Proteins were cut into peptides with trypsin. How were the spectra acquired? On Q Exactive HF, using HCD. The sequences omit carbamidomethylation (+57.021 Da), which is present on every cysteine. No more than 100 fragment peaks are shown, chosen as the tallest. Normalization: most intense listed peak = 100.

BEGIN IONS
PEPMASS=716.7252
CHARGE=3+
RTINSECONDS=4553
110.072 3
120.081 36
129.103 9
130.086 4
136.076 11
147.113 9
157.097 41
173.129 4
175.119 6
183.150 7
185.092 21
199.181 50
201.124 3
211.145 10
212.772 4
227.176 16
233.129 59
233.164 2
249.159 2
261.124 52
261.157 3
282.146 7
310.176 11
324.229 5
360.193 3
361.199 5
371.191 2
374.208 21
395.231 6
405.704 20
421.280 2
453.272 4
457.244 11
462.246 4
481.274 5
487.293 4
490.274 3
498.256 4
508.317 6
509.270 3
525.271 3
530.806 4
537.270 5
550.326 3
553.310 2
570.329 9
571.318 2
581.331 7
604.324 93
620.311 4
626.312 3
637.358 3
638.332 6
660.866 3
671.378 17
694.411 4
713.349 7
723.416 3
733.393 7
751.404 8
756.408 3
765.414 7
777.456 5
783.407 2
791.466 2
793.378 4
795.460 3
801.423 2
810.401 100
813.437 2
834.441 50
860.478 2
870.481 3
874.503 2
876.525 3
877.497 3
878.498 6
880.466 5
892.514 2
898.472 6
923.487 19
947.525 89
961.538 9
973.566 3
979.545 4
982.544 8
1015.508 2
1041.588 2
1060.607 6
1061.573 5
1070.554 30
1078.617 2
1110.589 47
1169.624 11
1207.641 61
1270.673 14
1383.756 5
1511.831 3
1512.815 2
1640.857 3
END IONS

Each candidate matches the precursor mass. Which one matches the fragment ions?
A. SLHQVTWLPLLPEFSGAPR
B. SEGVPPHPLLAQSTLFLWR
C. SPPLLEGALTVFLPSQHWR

C
Count the b and y ions that match: 2 for A, 2 for B and 25 for C.

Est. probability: 99%
Assignments:
810.401  y6
157.097  a2
120.081  imm F
1070.554  y8
185.092  b2
405.704  y6²⁺
923.487  y7
1270.673  y10
1169.624  y9
961.538  b10-H2O
982.544  y17²⁺
282.146  b3
713.349  y5
765.414  b8
581.331  internal PLLEGA
1060.607  b11-H2O
395.231  b4
878.498  b9
175.119  y1
508.317  b5
361.199  y2
1383.756  y11
793.378  y6-NH3
979.545  b10
453.272  internal PLLE
498.256  y3
462.246  y7²⁺
110.072  imm H
637.358  b6
1640.857  y14
550.326  internal PPLLE
626.312  y4
756.408  y13²⁺
421.280  internal PPLL
371.191  internal LEGA
1078.617  b11
Another precursor seems to contribute: LLPYLYTLFYK/2 at m/z 717.41, with y1 147.113, b2 227.176, y2 310.176, b3 324.229, y3 457.244, b4 487.293, y4 570.329, y5 671.378, y6 834.441, y7 947.525, y8 1110.589, y9 1207.641